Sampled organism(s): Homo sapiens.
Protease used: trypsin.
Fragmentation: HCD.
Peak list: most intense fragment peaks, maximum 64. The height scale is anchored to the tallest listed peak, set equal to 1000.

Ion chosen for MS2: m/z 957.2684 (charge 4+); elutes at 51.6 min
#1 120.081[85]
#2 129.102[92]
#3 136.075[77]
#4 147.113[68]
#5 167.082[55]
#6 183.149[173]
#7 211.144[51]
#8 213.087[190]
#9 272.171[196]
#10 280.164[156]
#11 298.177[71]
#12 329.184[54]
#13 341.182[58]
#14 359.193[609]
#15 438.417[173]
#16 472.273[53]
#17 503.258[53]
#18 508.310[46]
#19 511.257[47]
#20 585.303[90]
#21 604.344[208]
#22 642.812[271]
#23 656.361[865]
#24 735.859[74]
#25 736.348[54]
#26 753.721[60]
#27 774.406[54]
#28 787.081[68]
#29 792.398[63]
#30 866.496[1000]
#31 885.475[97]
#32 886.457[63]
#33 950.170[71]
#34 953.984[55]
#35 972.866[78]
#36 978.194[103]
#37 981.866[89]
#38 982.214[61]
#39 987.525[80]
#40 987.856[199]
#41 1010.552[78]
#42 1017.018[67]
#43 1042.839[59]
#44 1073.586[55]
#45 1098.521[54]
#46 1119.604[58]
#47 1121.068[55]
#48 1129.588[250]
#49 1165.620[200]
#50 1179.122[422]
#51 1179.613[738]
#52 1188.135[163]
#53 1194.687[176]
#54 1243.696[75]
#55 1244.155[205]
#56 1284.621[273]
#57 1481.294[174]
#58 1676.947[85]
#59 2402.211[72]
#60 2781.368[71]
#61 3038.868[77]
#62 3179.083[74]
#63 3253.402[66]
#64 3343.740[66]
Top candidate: SVNHRYKHFDWLYERLLVKFGSAIPIPSLPDK - 0.90
Mods: none | Chemical formula: C181H273N47O45 | Precursor error: -1.9 ppm
Annotation: {"F immonium": 120.081, "y1-H2O+": 129.102, "Y immonium": 136.075, "y1+": 147.113, "int. IP-CO": 183.149, "int. IP": 211.144, "int. PD": 213.087, "y5++": 280.164, "int. IPS": 298.177, "int. GSAI": 329.184, "y3-H2O+": 341.182, "y3+": 359.193, "y4+": 472.273, "b8-NH3++": 503.258, "int. PIPSL": 508.310, "b9++": 585.303, "b10++": 642.812, "y6+": 656.361, "b11++": 735.859, "b12++": 792.398, "y8+": 866.496, "b7+": 885.475, "b24+++": 987.525, "b24+++ iso1": 987.856, "b17-NH3++": 1121.068, "b17++": 1129.588, "b18++": 1179.122, "b18++ iso1": 1179.613, "y12+": 1194.687, "b10+": 1284.621}